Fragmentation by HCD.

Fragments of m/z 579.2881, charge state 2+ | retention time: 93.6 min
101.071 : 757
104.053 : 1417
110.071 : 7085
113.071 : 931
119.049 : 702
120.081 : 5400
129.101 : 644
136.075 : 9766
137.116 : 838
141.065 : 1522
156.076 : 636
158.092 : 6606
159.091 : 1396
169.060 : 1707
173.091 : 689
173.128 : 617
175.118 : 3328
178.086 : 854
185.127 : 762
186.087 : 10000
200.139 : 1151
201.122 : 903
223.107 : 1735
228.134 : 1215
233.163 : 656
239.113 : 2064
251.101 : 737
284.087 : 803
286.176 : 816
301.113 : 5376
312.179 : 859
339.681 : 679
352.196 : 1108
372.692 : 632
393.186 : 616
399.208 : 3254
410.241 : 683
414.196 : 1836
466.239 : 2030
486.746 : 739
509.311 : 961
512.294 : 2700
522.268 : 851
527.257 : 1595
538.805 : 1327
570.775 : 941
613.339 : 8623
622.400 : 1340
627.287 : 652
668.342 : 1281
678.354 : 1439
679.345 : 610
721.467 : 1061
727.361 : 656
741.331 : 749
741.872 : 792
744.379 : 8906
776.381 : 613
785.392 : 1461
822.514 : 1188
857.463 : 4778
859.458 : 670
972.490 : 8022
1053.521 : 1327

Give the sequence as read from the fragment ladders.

The 2+ precursor ion, m/z 579.2881, has neutral mass 1156.562 Da.

y ladder, read from the C-terminal end, beginning with water plus a proton (19.018):
y1 175.118: +156.100 = R
y2 312.179: +137.061 = H
y3 399.208: +87.029 = S
y4 512.294: +113.086 = L/I
y5 613.339: +101.045 = T
y6 744.379: +131.040 = M
y7 857.463: +113.084 = L/I
y8 972.490: +115.027 = D
How far from the last y ion to MH+? 185.08 = perhaps A + N, or G + Q (order unknown)

Reading from the N-terminal end, the b series starts at a proton (1.007):
b2 186.087: +185.080 = perhaps A + N, or G + Q (order unknown)
b3 301.113: +115.026 = D
b4 414.196: +113.083 = L/I

These singly charged ions give only part of the sequence: [185.080 Da]DLMTLSHR. Any L could be I.

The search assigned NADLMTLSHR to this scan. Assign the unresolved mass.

185.080: NA, 185.080 by calculation
Whole peptide: calculated 1156.566 Da, measured 1156.562.

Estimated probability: 0.99
Annotated peaks:
m/z 104.053: imm. M
m/z 110.071: imm. H
m/z 158.092: a2
m/z 169.060: b2-NH3
m/z 173.128: internal LS-CO
m/z 175.118: y1
m/z 186.087: b2
m/z 201.122: internal LS
m/z 284.087: b3-NH3
m/z 301.113: b3
m/z 312.179: y2
m/z 372.692: y6^2
m/z 399.208: y3
m/z 414.196: b4
m/z 486.746: y8^2
m/z 512.294: y4
m/z 522.268: y9^2
m/z 570.775: parent-NH3^2
m/z 613.339: y5
m/z 727.361: y6-NH3
m/z 744.379: y6
m/z 857.463: y7
m/z 972.490: y8